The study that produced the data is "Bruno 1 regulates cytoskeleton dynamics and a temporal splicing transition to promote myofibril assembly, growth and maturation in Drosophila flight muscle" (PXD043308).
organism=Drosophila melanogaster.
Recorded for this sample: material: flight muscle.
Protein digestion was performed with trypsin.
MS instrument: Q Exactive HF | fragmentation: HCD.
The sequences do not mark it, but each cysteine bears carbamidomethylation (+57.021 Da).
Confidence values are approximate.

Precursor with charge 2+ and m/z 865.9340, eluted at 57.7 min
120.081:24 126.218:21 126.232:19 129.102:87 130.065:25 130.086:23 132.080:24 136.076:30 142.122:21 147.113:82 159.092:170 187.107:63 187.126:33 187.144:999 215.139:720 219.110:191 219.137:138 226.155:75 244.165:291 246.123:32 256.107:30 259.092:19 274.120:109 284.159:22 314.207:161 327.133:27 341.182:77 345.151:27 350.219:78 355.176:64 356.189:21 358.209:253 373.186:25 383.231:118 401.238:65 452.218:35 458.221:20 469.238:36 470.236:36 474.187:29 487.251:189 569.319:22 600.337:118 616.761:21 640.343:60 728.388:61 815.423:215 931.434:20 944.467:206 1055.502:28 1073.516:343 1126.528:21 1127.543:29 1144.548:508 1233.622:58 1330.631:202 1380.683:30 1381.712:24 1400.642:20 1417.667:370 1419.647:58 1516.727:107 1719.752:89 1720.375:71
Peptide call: TIVSWAEESQIENPK
Estimated confidence: 99%
Mods: none
Chemical formula: C76H119N19O27
Precursor error: +0.7 ppm
Explained intensity: 83%
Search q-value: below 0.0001
Protein match: Ryanodine receptor (RyR, Q24498)
Residues: 2168-2182
Peaks accounted for: y1-H2O at 129.102, y1-NH3 at 130.086, y1 at 147.113, imm. W at 159.092, int VS at 187.107, a2 at 187.144, b2 at 215.139, y2-H2O at 226.155, y2 at 244.165, int SW-CO at 246.123, int SW-H2O at 256.107, int EE at 259.092, int SW at 274.120, b3 at 314.207, y3-NH3 at 341.182, int VSW-H2O at 355.176, y3 at 358.209, int VSW at 373.186, b4-H2O at 383.231, b4 at 401.238, int ESQI at 458.221, y4-H2O at 469.238, y4 at 487.251, y5 at 600.337, b6-H2O at 640.343, y6 at 728.388, y7 at 815.423, y8 at 944.467, y9-H2O at 1055.502, y9 at 1073.516, y10-H2O at 1126.528, y10 at 1144.548, y11 at 1330.631, y12-NH3 at 1400.642, y12 at 1417.667, y13 at 1516.727